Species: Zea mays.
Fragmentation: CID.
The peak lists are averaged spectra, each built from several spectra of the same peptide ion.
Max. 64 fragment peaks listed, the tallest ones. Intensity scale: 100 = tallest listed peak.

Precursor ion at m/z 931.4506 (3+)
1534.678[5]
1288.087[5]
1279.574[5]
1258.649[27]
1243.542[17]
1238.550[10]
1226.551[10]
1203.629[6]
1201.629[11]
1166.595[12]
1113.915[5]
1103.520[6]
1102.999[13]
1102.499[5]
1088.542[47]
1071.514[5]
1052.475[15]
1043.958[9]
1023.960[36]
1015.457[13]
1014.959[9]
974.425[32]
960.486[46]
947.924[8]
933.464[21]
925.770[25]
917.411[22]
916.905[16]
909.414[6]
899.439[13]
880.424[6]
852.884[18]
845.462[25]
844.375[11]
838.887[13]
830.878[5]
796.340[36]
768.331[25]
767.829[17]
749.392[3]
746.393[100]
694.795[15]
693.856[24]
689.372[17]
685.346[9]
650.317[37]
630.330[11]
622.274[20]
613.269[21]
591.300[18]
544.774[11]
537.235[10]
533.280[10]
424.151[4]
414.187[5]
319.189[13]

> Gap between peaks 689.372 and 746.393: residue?
Between the peaks lies a gap of 57.021, matching glycine (G), for which the residue mass is 57.021.

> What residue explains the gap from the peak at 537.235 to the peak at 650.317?
The match is leucine or isoleucine (L/I): gap 113.082, residue mass 113.084.

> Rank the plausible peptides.
NHDGIITFDETYQGLQDVGVGDVTAK
Posterior probability: 99%
Next best: none

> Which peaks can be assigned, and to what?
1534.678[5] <b13>
1288.087[5] <b24++>
1279.574[5] <b24-NH3++>
1258.649[27] <y13>
1243.542[17] <b11>
1238.550[10] <?>
1226.551[10] <?>
1203.629[6] <?>
1201.629[11] <y12>
1166.595[12] <?>
1113.915[5] <?>
1103.520[6] <?>
1102.999[13] <?>
1102.499[5] <?>
1088.542[47] <y11>
1071.514[5] <y11-NH3>
1052.475[15] <b19++>
1043.958[9] <b19-NH3++>
1023.960[36] <b18++>
1015.457[13] <b18-NH3++>
1014.959[9] <b18-H2O++>
974.425[32] <b17++>
960.486[46] <y10>
947.924[8] <?>
933.464[21] <?>
925.770[25] <prec-NH3+++>
917.411[22] <b16++ M+1>
916.905[16] <b16++>
909.414[6] <?>
899.439[13] <?>
880.424[6] <b8-H2O>
852.884[18] <b15++>
845.462[25] <y9>
844.375[11] <b15-NH3++>
838.887[13] <?>
830.878[5] <?>
796.340[36] <b14++>
768.331[25] <b13++ M+1>
767.829[17] <b13++>
749.392[3] <?>
746.393[100] <y8>
694.795[15] <b12-H2O++>
693.856[24] <y14++>
689.372[17] <y7>
685.346[9] <y14-NH3++>
650.317[37] <b6>
630.330[11] <?>
622.274[20] <b11++>
613.269[21] <b11-H2O++>
591.300[18] <?>
544.774[11] <y11++>
537.235[10] <b5>
533.280[10] <y5>
424.151[4] <b4>
414.187[5] <int GLQD>
319.189[13] <y3>

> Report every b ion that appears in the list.
b4, b5, b6, b11, b13, b14, b15, b16, b17, b18, b19 and b24.